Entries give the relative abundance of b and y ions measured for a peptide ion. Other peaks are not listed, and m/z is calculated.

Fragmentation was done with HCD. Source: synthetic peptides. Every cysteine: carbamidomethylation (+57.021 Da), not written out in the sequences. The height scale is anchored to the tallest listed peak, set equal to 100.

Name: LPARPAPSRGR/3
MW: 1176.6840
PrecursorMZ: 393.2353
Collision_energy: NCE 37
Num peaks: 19
175.119 18 y1
194.624 2 y3++
211.144 5 b2
232.140 14 y2
286.667 17 y5++
322.185 7 y6++
370.712 100 y7++
388.242 2 y3
438.282 3 b4
448.762 3 y8++
473.783 3 b9++
475.274 4 y4
484.281 8 y9++
502.293 3 b10++
532.807 58 y10++
572.326 17 y5
606.372 3 b6
643.363 6 y6
740.416 28 y7

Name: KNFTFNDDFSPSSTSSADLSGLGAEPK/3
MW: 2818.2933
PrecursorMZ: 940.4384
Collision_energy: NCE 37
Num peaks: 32
147.113 16 y1
243.145 5 b2
244.166 100 y2
373.208 6 y3
390.214 9 b3
444.245 7 y4
491.261 10 b4
491.717 2 b8++
501.267 34 y5
608.767 2 b10++
614.351 11 y6
638.330 11 b5
657.293 2 b11++
671.372 36 y7
752.373 5 b6
758.404 42 y8
867.400 9 b7
871.488 22 y9
982.427 24 b8
986.515 25 y10
1057.552 16 y11
1103.482 1 b21++
1129.495 11 b9
1144.584 19 y12
1188.535 4 b23++
1216.527 30 b10
1231.616 14 y13
1332.664 6 y14
1400.612 2 b12
1419.696 5 y15
1506.728 2 y16
1603.781 2 y17

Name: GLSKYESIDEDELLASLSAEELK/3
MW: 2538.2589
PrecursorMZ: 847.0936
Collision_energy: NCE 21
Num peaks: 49
147.113 11 y1
171.113 1 b2
258.145 1 b3
260.197 9 y2
386.240 3 b4
389.239 11 y3
474.256 1 y9++
497.248 1 b9++
518.282 18 y4
530.798 6 y10++
549.303 2 b5
561.769 2 b10++
587.340 3 y11++
589.319 37 y5
619.283 6 b11++
676.351 79 y6
678.346 13 b6
683.804 38 b12++
740.346 47 b13++
765.378 4 b7
773.896 3 y14++
789.435 37 y7
796.888 33 b14++
831.409 3 y15++
832.407 26 b15++
875.923 12 b16++
876.467 97 y8
878.462 16 b8
887.951 2 y16++
931.467 2 y17++
932.465 5 b17++
947.504 100 y9
975.981 8 b18++
993.489 5 b9
1011.499 2 b19++
1060.589 38 y10
1076.021 4 b20++
1077.520 1 y19++
1122.531 3 b10
1140.542 5 b21++
1173.672 6 y11
1197.084 3 b22++
1237.558 3 b11
1302.715 1 y12
1366.601 14 b12
1417.742 1 y13
1479.685 13 b13
1592.769 2 b14
1663.806 1 b15

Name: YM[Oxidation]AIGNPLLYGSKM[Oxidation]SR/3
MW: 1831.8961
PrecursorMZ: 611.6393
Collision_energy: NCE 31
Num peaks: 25
175.119 25 y1
311.106 58 b2
341.171 6 y6++
382.143 41 b3
409.186 8 y3
422.703 17 y7++
479.245 11 y8++
495.227 5 b4
535.787 4 y9++
537.281 9 y4
584.313 81 y10++
624.313 11 y5
641.335 20 y11++
666.292 54 b6
669.845 77 y12++
681.335 55 y6
726.387 47 y13++
761.906 100 y14++
763.344 8 b7
835.424 13 y15++
844.398 88 y7
876.428 6 b8
957.482 49 y8
1070.566 9 y9
1167.619 31 y10

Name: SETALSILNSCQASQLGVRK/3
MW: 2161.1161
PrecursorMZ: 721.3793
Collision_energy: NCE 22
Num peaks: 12
147.113 6 y1
217.082 51 b2
318.130 20 b3
389.167 21 b4
502.251 14 b5
589.283 8 b6
674.344 41 y12++
787.428 35 y14++
830.944 100 y15++
887.486 56 y16++
923.004 47 y17++
973.528 63 y18++

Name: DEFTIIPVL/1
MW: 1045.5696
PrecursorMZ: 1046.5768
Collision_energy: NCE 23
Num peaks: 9
245.077 1 b2
328.223 46 y3
392.145 6 b3
441.307 34 y4
493.193 26 b4
554.391 2 y5
606.277 100 b5
719.361 90 b6
816.414 3 b7

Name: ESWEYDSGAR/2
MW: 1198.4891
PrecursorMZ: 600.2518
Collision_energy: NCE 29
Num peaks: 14
175.119 6 y1
217.082 4 b2
246.156 2 y2
303.178 7 y3
390.210 36 y4
403.161 5 b3
492.215 7 y8++
505.237 49 y5
532.204 3 b4
535.731 1 y9++
668.300 100 y6
797.342 67 y7
983.422 21 y8
1070.454 3 y9

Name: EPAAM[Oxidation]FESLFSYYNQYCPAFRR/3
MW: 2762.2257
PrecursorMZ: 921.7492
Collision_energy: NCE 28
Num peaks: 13
175.119 13 y1
227.103 6 b2
323.693 8 y5++
606.291 9 y9++
769.354 8 y11++
812.870 25 y12++
886.404 46 y13++
942.946 26 y14++
986.462 85 y15++
1050.983 79 y16++
1124.518 100 y17++
1198.035 18 y18++
1269.073 8 y20++